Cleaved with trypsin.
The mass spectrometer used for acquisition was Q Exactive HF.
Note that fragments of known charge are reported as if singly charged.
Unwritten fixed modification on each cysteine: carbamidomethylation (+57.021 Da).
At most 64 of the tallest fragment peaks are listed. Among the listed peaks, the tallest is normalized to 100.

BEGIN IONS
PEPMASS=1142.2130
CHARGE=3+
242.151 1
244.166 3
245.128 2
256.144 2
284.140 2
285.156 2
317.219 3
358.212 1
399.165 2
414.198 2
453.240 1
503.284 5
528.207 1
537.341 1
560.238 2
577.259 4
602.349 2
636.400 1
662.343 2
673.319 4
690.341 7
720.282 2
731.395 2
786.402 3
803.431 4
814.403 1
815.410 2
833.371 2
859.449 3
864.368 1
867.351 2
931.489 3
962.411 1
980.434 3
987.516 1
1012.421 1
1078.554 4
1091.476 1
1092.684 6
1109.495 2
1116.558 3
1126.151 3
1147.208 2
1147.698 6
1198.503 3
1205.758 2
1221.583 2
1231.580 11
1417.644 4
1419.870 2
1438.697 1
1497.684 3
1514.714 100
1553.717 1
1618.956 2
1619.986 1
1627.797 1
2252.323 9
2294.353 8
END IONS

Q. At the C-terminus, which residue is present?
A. The residue is lysine (K).

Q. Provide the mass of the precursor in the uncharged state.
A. 3423.617 Da, found by subtracting 1.00728 from the m/z and multiplying the difference by 3.

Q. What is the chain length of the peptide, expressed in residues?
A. The peptide has 30 residues.

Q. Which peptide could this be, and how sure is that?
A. ANVEYILQFGSTDDPFLPWDEQQEVADGLK, almost certain, 99%

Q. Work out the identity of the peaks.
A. 242.15 LQ internal, 245.13 PF internal, 256.14 PW-CO internal, 284.14 PW internal, 285.16 b3, 317.22 y3, 358.21 PFL internal, 399.17 PWD internal, 414.20 b4, 503.28 y5, 528.21 PWDE internal, 560.24 b5-NH3, 577.26 b5, 602.35 y6, 673.32 b6-NH3, 690.34 b6, 731.40 y7, 786.40 b7-NH3, 803.43 b7, 814.40 y14(2+), 859.45 y8, 931.49 b8, 987.52 y9, 1078.55 b9, 1116.56 y10, 1231.58 y11, 1417.64 y12, 1438.70 b13, 1497.68 y13-NH3, 1514.71 y13, 1553.72 b14, 1627.80 y14

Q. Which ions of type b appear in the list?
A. b3, b4, b5, b6, b7, b8, b9, b13 and b14.

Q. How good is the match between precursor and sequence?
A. With a calculated m/z of 1142.2122, the error comes to +0.7 ppm.

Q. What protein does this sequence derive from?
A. Retinoblastoma-binding protein 9 (rbbp9, Q1MT41), residues 124 to 153.